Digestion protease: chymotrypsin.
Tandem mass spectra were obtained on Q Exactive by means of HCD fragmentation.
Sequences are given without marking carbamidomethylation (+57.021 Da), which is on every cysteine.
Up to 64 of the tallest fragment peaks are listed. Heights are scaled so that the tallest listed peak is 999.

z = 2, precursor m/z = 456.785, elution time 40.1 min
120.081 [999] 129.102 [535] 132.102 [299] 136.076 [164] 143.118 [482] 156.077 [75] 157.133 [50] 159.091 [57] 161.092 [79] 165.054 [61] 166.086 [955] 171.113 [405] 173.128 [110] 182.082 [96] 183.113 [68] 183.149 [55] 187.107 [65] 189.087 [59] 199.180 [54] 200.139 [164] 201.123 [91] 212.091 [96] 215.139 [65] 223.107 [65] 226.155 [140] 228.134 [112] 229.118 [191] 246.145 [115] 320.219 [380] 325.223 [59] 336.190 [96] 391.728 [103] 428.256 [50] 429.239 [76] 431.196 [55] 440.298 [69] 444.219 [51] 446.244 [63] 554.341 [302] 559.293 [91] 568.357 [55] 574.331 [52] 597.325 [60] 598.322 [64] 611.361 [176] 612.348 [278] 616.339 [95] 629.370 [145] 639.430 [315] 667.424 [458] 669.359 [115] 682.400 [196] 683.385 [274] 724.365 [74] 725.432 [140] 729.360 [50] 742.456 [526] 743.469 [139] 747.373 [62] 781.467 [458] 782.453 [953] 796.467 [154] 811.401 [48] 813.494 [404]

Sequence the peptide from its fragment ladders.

Precursor m/z 456.785, charge 2+, neutral mass 911.555 Da.

y series (read from the C-terminus; start 19.018, water plus a proton):
y1 132.102: +113.084 = L/I
y2 246.145: +114.043 = N
y(n) 629.370: +383.225 = unidentified residues
y(n) 742.456: +113.086 = L/I
y(n) 813.494: +71.038 = A
From the final y ion to the full peptide (MH+): 99.07 = V

b series, read from the N-terminus, starting from a proton (1.007):
b2 171.113: +170.106 = tentatively A + V, or G + L/I, order unknown
b4 440.298: +269.185 = tentatively L/I + R, order unknown
b5 554.341: +114.043 = N
b6 667.424: +113.083 = L/I
b7 781.467: +114.043 = N
Step from the last b ion to MH+ less water: 113.09 = L/I

Joining the ladders at b 440.298 and y 629.370: 156.10 = R

Peptide match VALRNINL; calc. mass 911.555 Da. These steps cannot tell L from I.

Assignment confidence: 99%
Matched peaks:
132.102	y1+
143.118	a2+
171.113	b2+
228.134	y2-H2O+
229.118	y2-NH3+
246.145	y2+
440.298	b4+
554.341	b5+
612.348	y5-NH3+
629.370	y5+
639.430	a6+
667.424	b6+
725.432	y6-NH3+
742.456	y6+
781.467	b7+
796.467	y7-NH3+
813.494	y7+